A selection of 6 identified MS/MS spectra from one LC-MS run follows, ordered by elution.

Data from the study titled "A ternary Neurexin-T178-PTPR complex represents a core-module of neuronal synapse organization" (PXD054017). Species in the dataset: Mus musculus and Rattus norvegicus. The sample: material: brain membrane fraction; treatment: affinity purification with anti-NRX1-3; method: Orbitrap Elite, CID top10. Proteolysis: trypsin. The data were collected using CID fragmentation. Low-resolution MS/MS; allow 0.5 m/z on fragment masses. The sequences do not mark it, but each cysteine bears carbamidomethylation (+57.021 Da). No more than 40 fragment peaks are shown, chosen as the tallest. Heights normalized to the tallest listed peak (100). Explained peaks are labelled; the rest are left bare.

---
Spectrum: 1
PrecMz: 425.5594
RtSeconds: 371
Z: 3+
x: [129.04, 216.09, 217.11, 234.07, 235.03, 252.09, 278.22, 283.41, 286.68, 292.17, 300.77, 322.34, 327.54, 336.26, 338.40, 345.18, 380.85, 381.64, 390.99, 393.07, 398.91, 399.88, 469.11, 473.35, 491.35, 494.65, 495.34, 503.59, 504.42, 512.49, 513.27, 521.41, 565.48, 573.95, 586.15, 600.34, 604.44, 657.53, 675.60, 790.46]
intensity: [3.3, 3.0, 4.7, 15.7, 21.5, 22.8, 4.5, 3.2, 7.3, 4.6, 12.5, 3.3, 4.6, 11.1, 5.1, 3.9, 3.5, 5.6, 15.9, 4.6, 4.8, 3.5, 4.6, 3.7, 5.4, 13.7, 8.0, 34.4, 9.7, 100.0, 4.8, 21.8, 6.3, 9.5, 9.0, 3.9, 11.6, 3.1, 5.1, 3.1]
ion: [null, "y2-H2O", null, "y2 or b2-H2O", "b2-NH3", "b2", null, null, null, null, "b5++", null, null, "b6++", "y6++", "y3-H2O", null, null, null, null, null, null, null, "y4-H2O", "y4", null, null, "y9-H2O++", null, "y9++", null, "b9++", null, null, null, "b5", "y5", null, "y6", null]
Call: NHPNHALKESK [very high]

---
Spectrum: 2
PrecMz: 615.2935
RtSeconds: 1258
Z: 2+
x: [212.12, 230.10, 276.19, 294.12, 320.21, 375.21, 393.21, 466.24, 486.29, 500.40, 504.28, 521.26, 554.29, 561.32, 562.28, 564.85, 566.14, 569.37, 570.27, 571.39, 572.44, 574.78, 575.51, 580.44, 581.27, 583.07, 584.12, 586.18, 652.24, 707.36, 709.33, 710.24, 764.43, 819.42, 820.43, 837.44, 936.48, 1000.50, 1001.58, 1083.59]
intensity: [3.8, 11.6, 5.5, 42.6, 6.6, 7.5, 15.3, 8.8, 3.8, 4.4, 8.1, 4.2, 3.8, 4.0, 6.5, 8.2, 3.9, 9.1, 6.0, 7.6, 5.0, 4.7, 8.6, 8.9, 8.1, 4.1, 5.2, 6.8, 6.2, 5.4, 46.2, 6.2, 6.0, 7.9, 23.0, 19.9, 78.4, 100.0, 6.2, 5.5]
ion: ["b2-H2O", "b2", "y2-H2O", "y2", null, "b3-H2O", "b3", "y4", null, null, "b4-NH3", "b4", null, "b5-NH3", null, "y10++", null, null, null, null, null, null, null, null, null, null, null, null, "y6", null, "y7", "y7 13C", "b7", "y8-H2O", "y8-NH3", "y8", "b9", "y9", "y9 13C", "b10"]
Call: TKYQGGEGDFK [very high]

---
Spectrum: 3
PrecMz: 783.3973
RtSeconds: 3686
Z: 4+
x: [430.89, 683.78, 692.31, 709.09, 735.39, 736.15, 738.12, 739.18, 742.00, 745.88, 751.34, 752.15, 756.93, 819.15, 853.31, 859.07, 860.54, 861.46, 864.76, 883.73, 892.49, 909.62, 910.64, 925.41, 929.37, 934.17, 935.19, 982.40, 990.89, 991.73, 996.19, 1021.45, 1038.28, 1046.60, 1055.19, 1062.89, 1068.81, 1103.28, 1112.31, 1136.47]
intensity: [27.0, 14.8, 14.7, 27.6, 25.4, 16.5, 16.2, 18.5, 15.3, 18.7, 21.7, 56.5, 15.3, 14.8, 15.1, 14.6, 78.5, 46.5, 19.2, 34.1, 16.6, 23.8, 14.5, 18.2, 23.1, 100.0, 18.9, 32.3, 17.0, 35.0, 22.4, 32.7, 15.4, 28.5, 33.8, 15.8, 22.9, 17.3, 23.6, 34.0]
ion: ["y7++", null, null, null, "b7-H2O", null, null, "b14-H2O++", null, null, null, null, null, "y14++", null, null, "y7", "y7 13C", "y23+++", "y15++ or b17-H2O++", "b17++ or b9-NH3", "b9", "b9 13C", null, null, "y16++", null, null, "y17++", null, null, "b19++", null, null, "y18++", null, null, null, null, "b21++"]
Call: LQNAIVNGVLQNTETTSKETEPDCLEVK [high]

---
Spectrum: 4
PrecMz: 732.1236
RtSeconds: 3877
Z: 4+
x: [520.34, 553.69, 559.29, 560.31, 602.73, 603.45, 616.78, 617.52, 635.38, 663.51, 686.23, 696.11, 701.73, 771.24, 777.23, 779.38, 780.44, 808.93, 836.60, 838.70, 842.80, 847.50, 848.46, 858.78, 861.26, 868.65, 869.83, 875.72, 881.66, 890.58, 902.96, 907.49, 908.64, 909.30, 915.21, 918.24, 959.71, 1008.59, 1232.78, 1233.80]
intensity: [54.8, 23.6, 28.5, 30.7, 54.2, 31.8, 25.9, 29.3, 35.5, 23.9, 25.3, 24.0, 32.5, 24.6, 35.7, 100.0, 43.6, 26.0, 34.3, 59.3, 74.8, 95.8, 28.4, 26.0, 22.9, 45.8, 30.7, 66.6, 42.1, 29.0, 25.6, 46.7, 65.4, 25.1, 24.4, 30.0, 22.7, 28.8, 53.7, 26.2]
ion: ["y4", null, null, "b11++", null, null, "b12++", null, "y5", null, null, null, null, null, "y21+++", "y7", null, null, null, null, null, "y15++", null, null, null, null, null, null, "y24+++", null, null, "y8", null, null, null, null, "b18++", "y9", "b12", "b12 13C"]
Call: ALVVTIQEAHGLPVMDDQTQGSDPYIK [high]

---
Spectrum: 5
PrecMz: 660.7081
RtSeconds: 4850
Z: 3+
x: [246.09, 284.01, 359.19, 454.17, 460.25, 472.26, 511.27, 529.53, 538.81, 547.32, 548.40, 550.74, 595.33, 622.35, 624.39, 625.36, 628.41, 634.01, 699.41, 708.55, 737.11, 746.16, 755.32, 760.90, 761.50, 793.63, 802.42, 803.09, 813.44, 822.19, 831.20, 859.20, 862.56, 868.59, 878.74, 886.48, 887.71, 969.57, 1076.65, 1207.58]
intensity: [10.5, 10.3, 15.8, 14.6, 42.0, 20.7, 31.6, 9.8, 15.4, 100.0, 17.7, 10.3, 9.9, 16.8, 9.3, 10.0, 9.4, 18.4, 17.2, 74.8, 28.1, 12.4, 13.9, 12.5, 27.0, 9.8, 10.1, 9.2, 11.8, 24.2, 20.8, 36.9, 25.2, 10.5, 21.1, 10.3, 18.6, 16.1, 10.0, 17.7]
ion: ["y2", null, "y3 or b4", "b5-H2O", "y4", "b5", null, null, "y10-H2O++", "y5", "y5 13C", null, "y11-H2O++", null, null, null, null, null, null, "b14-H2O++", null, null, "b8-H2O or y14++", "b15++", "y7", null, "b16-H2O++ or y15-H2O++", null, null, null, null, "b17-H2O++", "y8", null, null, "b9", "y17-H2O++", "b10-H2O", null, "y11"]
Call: TSLGITTVLTMTTLSTIAR [very high]

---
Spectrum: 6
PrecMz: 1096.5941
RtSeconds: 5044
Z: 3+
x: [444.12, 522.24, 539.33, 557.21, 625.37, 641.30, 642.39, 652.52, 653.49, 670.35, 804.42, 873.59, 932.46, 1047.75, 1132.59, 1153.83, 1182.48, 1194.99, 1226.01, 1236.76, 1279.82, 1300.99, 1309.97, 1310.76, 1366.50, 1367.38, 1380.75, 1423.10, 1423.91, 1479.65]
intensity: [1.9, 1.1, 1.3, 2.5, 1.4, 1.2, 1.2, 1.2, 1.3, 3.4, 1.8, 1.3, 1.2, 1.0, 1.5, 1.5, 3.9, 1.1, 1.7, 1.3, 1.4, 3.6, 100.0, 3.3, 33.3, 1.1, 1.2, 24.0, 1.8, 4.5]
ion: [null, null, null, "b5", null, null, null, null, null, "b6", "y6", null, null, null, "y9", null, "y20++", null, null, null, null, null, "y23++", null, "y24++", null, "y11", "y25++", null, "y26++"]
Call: SNEIILPASGLVETELQLTFSLQYPHFLK [very high]